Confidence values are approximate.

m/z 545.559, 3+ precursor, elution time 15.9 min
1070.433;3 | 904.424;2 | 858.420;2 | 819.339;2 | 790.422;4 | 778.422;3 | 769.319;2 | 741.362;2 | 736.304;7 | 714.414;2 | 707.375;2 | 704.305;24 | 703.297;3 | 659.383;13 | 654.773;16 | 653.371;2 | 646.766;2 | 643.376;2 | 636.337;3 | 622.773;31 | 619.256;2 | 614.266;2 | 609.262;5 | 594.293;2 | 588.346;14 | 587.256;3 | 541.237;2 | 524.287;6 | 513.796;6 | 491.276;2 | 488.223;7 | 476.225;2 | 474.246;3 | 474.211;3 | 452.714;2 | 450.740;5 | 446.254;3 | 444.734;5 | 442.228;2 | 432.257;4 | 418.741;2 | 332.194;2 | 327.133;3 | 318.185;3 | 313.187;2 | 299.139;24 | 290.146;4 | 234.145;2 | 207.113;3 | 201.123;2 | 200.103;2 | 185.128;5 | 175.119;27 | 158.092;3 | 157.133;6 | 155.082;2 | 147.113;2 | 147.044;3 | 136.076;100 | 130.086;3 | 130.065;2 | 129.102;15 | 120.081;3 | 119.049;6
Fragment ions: 175.119 is y1 +R, 290.146 is y2 +D, 476.225 is y3 +W, 704.305 is y5 +NN, 819.339 is y6 +D, 488.223 is y7++ +R, 619.256 is y9++ +M(+15.99)D, 654.773 is y10++ +A, 736.304 is y11++ +Y, 327.133 is b2 +YY, 158.092 is y1-NH3, 587.256 is y9-CH4SO++, 622.773 is y10-CH4SO++, 299.139 is a2, 136.076 is immonium Y
What it could be:
- YYAM(+15.99)DRDNNWDR [99%]
Chemical formula: C69H95N21O24S | Theoretical neutral mass: 1633.6580 Da | Explained intensity: 59% | Bonds covered: 9 of 11 | Organism: Aliivibrio salmonicida | Measured neutral mass: 1633.655 Da
Apparently also in the isolation window: RGM(+15.99)IKDQMAGVTGVR [z=3] - 432.257 is y4, 474.246 is b4, 588.346 is y6, 659.383 is y7, 790.422 is y8

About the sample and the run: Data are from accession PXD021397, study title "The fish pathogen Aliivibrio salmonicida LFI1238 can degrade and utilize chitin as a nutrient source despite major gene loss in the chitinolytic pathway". Biological source: Aliivibrio salmonicida LFI1238. The sample: strain: LFI1238; medium: minimal medium with 1% beta-chitin as sole carbon source; time: mid-exponential phase. Cleavage enzyme: trypsin. MS/MS on Q Exactive, fragmentation by HCD.